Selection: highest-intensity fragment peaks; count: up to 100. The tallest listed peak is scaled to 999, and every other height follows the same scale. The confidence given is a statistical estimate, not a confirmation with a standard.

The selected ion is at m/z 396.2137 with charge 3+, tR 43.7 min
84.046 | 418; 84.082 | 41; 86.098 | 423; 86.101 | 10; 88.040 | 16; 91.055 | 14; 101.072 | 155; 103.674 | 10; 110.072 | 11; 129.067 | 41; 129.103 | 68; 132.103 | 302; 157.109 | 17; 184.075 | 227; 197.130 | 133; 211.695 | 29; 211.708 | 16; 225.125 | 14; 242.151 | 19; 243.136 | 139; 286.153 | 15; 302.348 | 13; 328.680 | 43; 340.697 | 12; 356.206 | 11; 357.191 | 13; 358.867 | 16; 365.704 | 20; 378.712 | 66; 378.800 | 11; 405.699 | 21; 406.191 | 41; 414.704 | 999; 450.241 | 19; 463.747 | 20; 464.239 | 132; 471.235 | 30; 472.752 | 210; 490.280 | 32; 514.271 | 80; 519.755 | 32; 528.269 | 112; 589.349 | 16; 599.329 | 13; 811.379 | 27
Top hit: REVRDGDVQL, 99%
Modifications: none | Formula: C48H83N17O18 | Theoretical neutral mass: 1185.6102 Da | Precursor mass error: +7.6 ppm | Explained intensity: 71% | Backbone bonds with an ion: 6 of 9 | Source protein: Aldehyde dehydrogenase family 16 member A1 (ALDH16A1, Q8IZ83) | Location: 132-141 | Species: Homo sapiens | Order not fixed by the main ion series: R1-E2, V3-D5
Fragment ions:
mz,ion
132.103,y1
286.153,b2
328.680,b5 2+
357.191,b6 2+
414.704,b7 2+
464.239,b8 2+
528.269,b9 2+
242.151,y2-H2O
243.136,y2-NH3
811.379,b7-NH3
405.699,b7-H2O 2+
406.191,b7-NH3 2+
519.755,b9-NH3 2+
84.046,imm. E-H2O
86.098,imm. L/I
88.040,imm. D
101.072,imm. Q

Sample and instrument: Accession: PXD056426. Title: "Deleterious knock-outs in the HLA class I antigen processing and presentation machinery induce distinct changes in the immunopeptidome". The analysed material came from Homo sapiens. Conditions of this sample: strain: HAP1; material: cultured cells; extract: HLA class I immunopeptides (W6/32 immunoprecipitation). The peptides went into the measurement without being digested by a protease. Instrument: Q Exactive HF; fragmentation: HCD.